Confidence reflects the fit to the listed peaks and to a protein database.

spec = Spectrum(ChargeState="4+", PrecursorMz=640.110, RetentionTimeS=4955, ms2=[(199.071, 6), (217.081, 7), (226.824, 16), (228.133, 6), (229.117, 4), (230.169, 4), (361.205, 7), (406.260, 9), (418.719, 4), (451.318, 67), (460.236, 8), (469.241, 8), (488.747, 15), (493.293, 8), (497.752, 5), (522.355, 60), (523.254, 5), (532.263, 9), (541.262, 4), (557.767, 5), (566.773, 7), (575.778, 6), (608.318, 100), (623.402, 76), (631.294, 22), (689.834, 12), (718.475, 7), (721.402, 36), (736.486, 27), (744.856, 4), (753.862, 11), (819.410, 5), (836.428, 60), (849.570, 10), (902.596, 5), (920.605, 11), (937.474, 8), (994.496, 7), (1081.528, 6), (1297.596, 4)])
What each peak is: 608.318 (b3); 623.402 (y3); 451.318 (y1); 836.428 (b5); 522.355 (y2); 721.402 (b4); 736.486 (y4); 920.605 (y6); 849.570 (y5); 406.260 (b1); 937.474 (b6); 493.293 (b2); 718.475 (y4-H2O); 994.496 (b7); 217.081 (int. DT); 228.133 (int. VQ); 199.071 (int. DT-H2O); 1081.528 (b8); 902.596 (y6-H2O); 229.117 (int. DL); 1297.596 (b10)
Call: [+304.2071]-TSDLDTGSSEVQIALLTAK[+304.2071]
Estimated confidence: 0.99
Close rivals: n/a
Calculated mass: 2556.4144 Da | Matched intensity: 77% | Backbone bonds with an ion: 15 of 18 | Species: Bdellovibrio bacteriovorus | Stretches of unproven order: S9-E10, V11-I13

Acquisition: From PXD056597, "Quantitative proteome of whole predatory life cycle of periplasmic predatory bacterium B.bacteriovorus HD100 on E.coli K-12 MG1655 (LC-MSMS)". Origin (species): Bdellovibrio bacteriovorus HD100. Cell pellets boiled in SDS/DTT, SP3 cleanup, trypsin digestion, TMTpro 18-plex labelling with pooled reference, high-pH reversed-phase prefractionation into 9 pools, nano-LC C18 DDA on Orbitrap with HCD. Digestion of the proteins employed trypsin. The experiment used Orbitrap Fusion Lumos as its mass spectrometer.